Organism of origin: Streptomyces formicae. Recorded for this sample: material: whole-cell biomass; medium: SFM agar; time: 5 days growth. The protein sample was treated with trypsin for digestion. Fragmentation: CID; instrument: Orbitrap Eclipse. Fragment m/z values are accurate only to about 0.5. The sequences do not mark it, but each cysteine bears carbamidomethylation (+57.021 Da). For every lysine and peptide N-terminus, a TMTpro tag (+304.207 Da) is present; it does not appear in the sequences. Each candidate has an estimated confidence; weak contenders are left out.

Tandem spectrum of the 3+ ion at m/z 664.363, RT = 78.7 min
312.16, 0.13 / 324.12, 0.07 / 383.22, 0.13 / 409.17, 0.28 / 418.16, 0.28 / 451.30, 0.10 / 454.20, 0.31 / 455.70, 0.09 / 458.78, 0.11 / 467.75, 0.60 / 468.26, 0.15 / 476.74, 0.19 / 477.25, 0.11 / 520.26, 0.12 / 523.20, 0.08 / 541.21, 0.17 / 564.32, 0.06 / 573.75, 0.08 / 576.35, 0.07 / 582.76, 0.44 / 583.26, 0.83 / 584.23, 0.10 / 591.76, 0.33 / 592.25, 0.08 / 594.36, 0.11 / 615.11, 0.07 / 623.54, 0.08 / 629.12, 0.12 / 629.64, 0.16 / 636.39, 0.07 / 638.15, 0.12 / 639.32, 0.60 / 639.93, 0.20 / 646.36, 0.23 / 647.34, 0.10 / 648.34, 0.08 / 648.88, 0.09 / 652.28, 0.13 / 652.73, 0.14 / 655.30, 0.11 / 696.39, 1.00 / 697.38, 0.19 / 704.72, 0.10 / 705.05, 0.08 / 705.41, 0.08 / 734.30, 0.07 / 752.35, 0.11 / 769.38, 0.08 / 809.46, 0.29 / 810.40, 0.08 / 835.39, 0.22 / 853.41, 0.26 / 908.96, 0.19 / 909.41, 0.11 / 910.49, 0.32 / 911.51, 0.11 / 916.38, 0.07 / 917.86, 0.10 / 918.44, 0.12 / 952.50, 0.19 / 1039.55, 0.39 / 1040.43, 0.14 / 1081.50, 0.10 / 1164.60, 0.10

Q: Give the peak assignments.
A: y2 at 312.16; y3 at 383.22; y4 at 454.20; y5 at 583.26; y6 at 696.39; y7 at 809.46; y8 at 910.49; y8²⁺ at 455.70; y9 at 1039.55; y9²⁺ at 520.26; b3 at 594.36; b5 at 752.35; b6 at 853.41; b7 at 952.50; b8 at 1081.50; b8²⁺ at 541.21; b9²⁺ at 591.76; b11²⁺ at 705.05; b12²⁺ at 769.38; b15²⁺ at 908.96; b3-H2O at 576.35; b5-H2O at 734.30; b6-H2O at 835.39; b9-H2O at 1164.60; b9-H2O²⁺ at 582.76; b10-H2O²⁺ at 639.32; y5 13C at 584.23; y6 13C at 697.38; y7 13C at 810.40; y8 13C at 911.51; y9 13C at 1040.43

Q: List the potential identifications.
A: TSTASTVETLIEAAHR (very strong)

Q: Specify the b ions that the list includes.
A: b3, b5, b6, b7, b8, b9, b11, b12 and b15.

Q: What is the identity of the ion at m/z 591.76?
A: For m/z 591.76, the assignment is b9²⁺: the first 9 residues (TSTASTVET), charge 2+.

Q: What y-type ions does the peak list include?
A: y2, y3, y4, y5, y6, y7, y8 and y9.

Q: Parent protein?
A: Transcriptional regulator, TetR family (KY5_7343, A0A291QKY8), residues 118 to 133.